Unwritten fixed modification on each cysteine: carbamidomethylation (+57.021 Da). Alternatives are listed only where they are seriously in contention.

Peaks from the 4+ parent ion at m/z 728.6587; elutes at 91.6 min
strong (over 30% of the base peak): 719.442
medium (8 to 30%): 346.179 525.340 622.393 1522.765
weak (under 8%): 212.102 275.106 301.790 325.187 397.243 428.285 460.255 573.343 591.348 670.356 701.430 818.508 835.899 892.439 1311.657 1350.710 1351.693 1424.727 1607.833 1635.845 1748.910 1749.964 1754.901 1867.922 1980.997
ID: VVM[+15.9949]PNIYASNGLIHAVDGILVPPPPALK
How sure: 0.90
Theoretical neutral mass: 2910.6041 Da
Precursor mass error: +0.5 ppm
Cleavages seen: 9 of 27
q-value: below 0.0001
From protein: FAS1 domain-containing protein (SMACR_01367, A0A8S8ZUV7)
Protein positions: 298-325
Taxon: Sordaria macrospora
Stretches of unproven order: V1-M3, P4-I6, Y7-G18, P25-K28
Identified fragments:
212.102,int. PN
325.187,int. PNI
346.179,b3
428.285,y4
460.255,int. PPPPA
525.340,y5
622.393,y6
670.356,b6
719.442,y7
818.508,y8
1867.922,b18
1980.997,b19

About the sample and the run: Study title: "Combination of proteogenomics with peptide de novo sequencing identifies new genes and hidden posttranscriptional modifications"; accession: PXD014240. The sample is from Sordaria macrospora. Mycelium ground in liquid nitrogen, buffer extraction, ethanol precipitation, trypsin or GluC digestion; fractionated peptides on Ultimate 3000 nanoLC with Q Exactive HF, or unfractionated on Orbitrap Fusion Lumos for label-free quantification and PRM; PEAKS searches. The sample: strain: R19027 (wild type); genotype: wild type; genome: PRJNA391581; material: mycelium; time: 7 days; medium: BMM liquid medium; method: trypsin digestion, pH 8. Proteins were cut into peptides with trypsin.